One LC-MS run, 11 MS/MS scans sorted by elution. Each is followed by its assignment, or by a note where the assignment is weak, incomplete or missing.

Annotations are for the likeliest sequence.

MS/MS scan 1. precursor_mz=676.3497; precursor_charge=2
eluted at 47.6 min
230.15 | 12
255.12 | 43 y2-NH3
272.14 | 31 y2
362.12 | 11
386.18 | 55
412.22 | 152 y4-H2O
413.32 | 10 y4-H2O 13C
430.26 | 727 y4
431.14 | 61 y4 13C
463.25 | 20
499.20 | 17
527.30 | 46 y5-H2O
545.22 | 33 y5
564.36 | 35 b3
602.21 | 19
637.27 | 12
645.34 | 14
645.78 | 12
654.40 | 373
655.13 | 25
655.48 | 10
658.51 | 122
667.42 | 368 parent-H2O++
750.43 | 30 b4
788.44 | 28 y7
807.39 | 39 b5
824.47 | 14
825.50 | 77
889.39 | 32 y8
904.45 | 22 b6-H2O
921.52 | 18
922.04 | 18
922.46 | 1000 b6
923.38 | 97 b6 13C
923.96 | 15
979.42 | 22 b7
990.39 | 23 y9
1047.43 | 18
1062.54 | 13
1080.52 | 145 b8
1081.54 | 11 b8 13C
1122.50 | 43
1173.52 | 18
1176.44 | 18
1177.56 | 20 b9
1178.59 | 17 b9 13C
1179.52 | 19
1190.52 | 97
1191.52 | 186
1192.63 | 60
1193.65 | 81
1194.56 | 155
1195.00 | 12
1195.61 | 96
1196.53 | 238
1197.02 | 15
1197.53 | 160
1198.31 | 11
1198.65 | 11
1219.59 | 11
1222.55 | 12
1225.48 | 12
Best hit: [TMTpro]-GTTWGN[Deamidated]GTPR, 99%
Chemical formula: C52[13C]7H91N15[15N]2O19
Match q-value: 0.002
From protein: Putative secreted protein (KY5_0172, A0A291Q0G6)
Species: Streptomyces formicae
Measured neutral mass: 1350.685 Da

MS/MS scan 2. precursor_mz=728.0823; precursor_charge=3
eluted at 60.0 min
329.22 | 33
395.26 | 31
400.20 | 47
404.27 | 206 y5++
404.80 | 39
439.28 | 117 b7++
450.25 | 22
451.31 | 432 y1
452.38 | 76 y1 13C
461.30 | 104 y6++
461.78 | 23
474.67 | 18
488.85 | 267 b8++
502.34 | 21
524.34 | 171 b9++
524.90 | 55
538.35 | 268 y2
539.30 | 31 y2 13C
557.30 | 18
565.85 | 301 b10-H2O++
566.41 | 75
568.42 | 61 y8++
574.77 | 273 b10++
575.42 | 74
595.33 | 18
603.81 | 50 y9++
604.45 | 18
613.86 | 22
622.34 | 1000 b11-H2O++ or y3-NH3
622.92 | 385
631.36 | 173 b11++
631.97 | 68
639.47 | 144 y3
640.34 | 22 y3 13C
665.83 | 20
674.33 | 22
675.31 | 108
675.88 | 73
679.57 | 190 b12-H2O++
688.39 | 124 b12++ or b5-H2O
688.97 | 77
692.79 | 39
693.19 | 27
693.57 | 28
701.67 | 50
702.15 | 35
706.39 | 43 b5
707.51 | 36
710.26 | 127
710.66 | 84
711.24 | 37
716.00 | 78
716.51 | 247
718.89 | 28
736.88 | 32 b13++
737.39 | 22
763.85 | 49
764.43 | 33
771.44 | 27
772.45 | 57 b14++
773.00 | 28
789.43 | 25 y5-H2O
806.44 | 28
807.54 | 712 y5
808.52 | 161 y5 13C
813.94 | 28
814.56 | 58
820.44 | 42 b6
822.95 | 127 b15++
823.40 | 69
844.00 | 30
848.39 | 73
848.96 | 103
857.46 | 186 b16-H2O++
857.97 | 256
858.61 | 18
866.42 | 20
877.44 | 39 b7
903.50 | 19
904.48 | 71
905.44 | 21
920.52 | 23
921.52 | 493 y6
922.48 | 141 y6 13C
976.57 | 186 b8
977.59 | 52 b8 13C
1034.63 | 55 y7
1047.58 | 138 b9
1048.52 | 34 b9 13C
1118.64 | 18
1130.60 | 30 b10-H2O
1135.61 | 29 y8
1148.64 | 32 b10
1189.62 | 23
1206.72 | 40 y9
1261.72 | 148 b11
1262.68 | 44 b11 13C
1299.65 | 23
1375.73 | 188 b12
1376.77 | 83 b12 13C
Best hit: [TMTpro]-ATTGANGVATLNPATSK[TMTpro], 99%
Chemical formula: C81[13C]14H162N22[15N]4O31
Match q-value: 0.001
From protein: SD-repeat containing protein B domain-containing protein (KY5_0206c, A0A291Q152)
Species: Streptomyces formicae
Measured neutral mass: 2181.225 Da

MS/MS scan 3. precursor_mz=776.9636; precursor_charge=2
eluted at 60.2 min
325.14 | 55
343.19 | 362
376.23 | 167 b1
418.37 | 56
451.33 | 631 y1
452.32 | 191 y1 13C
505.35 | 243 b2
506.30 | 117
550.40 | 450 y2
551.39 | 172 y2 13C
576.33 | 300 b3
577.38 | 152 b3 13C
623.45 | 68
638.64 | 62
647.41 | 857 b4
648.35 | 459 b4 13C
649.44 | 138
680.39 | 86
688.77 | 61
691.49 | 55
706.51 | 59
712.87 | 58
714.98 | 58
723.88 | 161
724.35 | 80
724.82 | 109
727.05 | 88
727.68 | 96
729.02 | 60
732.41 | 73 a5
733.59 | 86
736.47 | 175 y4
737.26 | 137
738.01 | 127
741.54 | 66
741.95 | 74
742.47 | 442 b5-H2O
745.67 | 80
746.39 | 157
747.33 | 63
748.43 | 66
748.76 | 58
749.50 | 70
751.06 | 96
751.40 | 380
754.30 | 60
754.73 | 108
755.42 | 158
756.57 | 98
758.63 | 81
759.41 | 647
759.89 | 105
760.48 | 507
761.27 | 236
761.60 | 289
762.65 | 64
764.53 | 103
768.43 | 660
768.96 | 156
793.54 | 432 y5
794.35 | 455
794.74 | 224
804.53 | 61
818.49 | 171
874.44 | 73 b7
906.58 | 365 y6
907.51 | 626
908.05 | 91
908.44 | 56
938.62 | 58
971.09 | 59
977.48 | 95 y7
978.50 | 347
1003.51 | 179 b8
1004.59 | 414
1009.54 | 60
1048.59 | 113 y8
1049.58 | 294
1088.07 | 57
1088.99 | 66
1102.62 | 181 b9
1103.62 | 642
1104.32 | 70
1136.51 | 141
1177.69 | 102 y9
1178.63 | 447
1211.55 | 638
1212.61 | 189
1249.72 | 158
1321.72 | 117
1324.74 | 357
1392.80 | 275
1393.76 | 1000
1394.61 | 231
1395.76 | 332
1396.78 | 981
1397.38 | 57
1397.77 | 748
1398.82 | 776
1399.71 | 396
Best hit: [TMTpro]-AEAALGGEVK[TMTpro], 99%
Chemical formula: C56[13C]14H119N13[15N]4O21
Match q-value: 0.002
From protein: Chaperone protein DnaJ (dnaJ, A0A291QCA4)
Species: Streptomyces formicae
Measured neutral mass: 1551.913 Da

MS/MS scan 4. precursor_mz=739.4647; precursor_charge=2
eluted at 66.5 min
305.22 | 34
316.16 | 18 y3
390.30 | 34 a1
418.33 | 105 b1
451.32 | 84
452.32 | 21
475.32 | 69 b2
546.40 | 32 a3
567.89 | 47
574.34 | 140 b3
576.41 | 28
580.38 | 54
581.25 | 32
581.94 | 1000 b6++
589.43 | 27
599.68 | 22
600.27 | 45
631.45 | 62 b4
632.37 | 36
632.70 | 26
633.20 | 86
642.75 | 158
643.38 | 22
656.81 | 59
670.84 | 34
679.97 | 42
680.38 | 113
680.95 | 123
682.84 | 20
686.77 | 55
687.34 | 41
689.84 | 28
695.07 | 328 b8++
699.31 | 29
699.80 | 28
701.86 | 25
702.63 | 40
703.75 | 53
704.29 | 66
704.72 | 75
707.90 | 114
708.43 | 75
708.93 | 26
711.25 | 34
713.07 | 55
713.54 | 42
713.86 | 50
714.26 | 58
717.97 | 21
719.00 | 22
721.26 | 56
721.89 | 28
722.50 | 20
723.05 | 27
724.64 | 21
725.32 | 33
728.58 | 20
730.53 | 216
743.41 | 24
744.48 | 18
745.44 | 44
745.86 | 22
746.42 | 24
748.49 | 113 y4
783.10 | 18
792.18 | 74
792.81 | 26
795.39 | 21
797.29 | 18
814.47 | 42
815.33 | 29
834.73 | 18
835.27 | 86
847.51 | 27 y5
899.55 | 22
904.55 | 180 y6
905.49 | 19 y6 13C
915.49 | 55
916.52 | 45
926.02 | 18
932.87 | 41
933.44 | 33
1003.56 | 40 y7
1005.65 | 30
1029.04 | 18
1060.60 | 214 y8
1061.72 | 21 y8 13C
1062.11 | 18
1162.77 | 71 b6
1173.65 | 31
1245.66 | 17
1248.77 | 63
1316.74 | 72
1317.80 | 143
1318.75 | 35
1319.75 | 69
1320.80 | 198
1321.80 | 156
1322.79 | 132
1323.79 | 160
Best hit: [TMTpro]-LGVGVK[TMTpro]PEA, 99%
Chemical formula: C55[13C]14H118N12[15N]4O18
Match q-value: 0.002
From protein: Protein RecA (recA, A0A291QH82)
Species: Streptomyces formicae
Measured neutral mass: 1476.915 Da

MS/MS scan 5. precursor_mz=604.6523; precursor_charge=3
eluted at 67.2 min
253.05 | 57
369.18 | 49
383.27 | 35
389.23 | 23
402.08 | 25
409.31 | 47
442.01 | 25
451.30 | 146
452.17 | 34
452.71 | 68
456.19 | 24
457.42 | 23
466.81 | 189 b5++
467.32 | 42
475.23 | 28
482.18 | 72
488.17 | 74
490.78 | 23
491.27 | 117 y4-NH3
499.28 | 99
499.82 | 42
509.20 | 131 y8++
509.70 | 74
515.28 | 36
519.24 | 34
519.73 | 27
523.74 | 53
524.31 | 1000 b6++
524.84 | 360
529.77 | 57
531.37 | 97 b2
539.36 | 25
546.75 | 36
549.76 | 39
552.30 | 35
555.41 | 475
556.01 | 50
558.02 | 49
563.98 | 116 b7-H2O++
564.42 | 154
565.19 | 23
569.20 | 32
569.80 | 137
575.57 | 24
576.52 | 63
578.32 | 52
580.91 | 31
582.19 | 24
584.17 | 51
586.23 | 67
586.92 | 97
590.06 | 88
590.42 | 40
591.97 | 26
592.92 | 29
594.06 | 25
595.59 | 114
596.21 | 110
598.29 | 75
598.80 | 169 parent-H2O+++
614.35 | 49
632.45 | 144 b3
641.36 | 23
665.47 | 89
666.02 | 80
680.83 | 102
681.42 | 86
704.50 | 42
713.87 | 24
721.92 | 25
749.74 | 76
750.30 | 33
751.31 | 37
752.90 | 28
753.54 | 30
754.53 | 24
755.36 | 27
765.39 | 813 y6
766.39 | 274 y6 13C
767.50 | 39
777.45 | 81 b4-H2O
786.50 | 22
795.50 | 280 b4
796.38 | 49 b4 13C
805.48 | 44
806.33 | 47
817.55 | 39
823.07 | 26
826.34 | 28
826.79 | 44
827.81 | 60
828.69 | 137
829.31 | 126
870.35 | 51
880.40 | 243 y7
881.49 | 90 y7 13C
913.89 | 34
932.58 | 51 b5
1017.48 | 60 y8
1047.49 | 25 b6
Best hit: [TMTpro]-LITYHDPC[Carbamidomethyl]YLGR, 75%; else something unlisted, 25%
Measured neutral mass: 1810.935 Da

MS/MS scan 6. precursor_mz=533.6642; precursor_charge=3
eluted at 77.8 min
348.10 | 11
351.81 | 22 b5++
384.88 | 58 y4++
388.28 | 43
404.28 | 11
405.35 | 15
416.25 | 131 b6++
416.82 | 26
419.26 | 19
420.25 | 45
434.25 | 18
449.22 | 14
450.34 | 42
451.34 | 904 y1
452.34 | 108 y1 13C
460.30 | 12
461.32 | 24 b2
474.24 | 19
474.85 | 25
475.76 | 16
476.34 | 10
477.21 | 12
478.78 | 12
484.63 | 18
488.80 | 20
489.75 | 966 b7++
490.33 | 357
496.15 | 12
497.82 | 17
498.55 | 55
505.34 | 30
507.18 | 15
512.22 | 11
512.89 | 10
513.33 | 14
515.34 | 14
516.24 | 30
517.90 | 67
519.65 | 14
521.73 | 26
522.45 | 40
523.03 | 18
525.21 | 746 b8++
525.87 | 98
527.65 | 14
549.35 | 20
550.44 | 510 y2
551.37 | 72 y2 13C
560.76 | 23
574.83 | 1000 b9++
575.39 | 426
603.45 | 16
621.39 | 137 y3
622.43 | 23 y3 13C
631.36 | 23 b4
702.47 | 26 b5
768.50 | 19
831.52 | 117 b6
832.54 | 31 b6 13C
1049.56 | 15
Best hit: [TMTpro]-VGVAAEFAVK[TMTpro], 99%
Chemical formula: C62[13C]14H125N13[15N]4O19
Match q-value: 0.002
From protein: Heparin binding hemagglutinin HbhA (KY5_3754c, A0A291QAW6)
Species: Streptomyces formicae
Measured neutral mass: 1597.971 Da

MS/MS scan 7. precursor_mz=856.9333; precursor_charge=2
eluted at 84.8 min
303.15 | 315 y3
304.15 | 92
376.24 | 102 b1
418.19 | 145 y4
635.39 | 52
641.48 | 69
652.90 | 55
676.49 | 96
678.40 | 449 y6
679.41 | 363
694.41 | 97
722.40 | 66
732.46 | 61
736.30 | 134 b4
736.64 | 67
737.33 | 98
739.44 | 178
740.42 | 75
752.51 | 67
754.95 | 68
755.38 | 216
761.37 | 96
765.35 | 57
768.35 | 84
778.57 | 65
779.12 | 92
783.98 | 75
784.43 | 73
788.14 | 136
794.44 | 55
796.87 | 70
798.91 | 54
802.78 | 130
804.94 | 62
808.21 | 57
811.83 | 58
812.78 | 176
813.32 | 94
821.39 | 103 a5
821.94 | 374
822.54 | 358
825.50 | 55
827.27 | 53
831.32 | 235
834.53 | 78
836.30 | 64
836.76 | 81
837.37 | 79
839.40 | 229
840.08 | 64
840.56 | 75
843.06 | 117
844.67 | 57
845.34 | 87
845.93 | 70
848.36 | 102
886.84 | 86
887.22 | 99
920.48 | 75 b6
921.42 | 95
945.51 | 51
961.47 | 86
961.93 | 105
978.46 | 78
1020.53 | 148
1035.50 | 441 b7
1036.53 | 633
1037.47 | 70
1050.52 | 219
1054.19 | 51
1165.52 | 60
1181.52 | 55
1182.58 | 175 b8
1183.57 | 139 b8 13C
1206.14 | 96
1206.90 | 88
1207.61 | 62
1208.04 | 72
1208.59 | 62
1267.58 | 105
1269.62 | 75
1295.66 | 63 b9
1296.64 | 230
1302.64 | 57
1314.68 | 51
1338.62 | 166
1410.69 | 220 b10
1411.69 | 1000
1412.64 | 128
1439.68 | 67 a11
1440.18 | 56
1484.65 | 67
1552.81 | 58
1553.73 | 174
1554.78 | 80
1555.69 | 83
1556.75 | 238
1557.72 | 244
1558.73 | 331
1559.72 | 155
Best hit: [TMTpro]-AAC[Carbamidomethyl]EIADFLDGRA, 99%
Chemical formula: C67[13C]7H118N18[15N]2O24S
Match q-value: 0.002
From protein: Pyruvate kinase (KY5_5549c, A0A291QGB3)
Species: Streptomyces formicae
Measured neutral mass: 1711.852 Da

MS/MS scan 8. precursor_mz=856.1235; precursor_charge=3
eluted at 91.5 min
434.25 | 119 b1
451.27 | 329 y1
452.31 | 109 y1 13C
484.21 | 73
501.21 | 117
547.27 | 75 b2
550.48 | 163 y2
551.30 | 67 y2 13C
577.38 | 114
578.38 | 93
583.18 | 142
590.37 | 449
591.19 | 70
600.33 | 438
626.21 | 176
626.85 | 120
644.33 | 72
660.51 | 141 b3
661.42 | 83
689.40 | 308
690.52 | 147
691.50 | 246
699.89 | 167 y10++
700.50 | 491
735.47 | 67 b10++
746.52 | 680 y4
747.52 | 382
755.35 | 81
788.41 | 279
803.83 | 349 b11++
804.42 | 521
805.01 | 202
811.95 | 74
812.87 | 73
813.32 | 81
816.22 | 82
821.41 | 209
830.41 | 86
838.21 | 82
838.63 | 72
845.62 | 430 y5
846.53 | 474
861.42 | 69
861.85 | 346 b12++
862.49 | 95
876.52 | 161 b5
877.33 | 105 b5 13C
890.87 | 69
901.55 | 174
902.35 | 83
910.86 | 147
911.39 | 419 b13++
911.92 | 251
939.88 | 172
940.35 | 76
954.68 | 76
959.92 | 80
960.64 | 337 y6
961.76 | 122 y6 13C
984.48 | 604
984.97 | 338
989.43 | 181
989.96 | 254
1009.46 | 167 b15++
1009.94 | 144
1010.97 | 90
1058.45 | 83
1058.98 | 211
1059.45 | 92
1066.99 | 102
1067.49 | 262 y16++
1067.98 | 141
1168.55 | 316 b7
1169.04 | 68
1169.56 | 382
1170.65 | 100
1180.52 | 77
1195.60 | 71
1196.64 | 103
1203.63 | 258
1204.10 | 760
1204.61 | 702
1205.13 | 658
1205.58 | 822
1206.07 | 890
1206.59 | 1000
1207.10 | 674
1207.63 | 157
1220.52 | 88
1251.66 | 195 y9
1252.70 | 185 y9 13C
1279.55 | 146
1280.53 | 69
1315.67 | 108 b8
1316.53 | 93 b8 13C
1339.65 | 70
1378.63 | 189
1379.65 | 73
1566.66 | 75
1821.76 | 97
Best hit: [TMTpro]-ELLSEYEFPGDDVPVVK[TMTpro] and a sodium ion in place of a proton (+21.982 Da), position not fixed by the fragments, 90%
From protein: Elongation factor Tu (tuf, A0A291QDM5)
Species: Streptomyces formicae
Measured neutral mass: 2565.349 Da

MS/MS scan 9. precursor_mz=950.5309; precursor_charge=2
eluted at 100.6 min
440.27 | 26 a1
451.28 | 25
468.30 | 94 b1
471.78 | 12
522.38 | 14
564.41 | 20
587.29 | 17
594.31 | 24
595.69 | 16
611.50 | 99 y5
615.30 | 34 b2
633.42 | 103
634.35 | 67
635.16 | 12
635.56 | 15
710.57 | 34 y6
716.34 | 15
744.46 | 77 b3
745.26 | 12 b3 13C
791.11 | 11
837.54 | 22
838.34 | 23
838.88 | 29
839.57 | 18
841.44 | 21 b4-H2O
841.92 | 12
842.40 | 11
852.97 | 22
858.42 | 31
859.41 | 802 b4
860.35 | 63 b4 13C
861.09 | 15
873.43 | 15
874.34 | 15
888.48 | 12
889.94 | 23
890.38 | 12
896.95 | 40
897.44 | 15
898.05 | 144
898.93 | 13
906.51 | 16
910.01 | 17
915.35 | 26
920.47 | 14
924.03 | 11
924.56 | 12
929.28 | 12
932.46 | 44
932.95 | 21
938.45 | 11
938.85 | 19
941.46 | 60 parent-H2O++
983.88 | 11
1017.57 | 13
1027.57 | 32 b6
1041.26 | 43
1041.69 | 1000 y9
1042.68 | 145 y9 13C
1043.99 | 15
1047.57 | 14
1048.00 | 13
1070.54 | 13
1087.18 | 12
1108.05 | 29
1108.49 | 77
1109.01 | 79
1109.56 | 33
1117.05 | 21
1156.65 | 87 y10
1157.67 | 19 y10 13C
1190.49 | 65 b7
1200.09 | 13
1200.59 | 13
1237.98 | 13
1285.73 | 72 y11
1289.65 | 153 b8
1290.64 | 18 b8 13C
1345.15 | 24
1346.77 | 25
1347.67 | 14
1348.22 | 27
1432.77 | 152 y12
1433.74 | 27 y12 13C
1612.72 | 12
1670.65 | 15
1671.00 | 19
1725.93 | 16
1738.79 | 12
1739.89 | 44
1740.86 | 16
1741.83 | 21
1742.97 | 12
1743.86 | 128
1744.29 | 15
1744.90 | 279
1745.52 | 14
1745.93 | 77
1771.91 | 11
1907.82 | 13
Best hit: [TMTpro]-YFEDPAYVPLLLR, 99%
Chemical formula: C86[13C]7H139N17[15N]2O23
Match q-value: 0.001
From protein: Monomeric sarcosine oxidase (soxA, A0A291Q364)
Species: Streptomyces formicae
Measured neutral mass: 1899.047 Da

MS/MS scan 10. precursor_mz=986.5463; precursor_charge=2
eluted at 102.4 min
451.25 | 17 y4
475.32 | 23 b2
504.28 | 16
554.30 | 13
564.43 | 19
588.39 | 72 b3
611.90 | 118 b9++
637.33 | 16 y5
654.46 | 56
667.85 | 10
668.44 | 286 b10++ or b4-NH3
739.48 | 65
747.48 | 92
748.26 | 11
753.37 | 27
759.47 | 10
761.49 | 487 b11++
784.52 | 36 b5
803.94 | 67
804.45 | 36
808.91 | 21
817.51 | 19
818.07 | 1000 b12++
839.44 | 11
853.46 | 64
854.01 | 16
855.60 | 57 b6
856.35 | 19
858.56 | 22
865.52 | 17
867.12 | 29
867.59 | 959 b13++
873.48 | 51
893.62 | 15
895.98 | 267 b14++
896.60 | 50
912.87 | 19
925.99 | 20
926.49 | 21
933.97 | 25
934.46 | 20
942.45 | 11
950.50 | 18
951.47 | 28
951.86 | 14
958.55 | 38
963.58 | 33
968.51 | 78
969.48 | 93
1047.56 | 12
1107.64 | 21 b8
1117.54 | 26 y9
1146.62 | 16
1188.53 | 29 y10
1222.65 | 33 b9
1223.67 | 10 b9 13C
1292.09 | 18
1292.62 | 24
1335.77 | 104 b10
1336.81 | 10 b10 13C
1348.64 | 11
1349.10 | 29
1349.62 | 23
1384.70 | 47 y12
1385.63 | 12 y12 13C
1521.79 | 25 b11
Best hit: [TMTpro]-GLLPVAHDDIWLVGY, 99%
Chemical formula: C88[13C]7H143N19[15N]2O24
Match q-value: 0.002
From protein: Uncharacterized protein (KY5_0756, A0A291Q2T0)
Species: Streptomyces formicae
Measured neutral mass: 1971.078 Da

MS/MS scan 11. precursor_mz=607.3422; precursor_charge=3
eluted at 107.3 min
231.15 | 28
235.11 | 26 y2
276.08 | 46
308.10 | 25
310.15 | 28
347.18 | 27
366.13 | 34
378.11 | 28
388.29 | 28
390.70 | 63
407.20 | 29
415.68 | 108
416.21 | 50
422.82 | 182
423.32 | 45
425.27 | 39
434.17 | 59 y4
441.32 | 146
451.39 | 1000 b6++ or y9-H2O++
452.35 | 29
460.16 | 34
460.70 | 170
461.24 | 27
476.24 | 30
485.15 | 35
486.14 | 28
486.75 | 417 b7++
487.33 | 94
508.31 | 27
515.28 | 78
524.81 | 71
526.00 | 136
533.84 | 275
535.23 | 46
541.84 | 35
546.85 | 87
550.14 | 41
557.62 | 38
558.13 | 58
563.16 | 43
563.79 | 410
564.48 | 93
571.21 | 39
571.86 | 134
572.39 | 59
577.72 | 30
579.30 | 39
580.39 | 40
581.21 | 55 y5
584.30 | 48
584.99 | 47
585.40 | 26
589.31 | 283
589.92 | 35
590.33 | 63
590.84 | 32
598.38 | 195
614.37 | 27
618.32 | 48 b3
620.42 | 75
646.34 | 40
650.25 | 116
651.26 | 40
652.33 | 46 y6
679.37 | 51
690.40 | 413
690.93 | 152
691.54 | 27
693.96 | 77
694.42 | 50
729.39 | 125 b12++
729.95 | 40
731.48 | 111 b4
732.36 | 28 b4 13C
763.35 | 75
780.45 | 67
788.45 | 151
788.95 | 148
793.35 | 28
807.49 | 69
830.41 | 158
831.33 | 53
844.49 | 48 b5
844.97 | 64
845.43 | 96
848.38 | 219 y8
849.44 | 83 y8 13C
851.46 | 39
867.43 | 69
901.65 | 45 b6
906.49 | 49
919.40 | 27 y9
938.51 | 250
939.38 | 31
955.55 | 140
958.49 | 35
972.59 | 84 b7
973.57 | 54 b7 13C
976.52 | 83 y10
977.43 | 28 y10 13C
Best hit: [TMTpro]-LAELLGAPVAFAQDT, 90%
Chemical formula: C77[13C]7H135N17[15N]2O25
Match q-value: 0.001
From protein: Phosphoglycerate kinase (pgk, A0A291Q5S5)
Species: Streptomyces formicae
Measured neutral mass: 1819.005 Da

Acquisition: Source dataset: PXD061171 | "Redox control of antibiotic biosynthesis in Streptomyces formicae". Species of origin: Streptomyces formicae. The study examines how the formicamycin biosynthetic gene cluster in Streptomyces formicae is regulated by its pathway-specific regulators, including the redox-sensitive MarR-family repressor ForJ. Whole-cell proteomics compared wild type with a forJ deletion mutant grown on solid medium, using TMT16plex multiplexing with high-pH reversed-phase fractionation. Experimental condition: material: whole-cell biomass; medium: SFM agar; time: 5 days growth. Protease: trypsin. MS instrument: Orbitrap Eclipse | fragmentation: CID. MS2 resolution: low (0.5 m/z tolerance).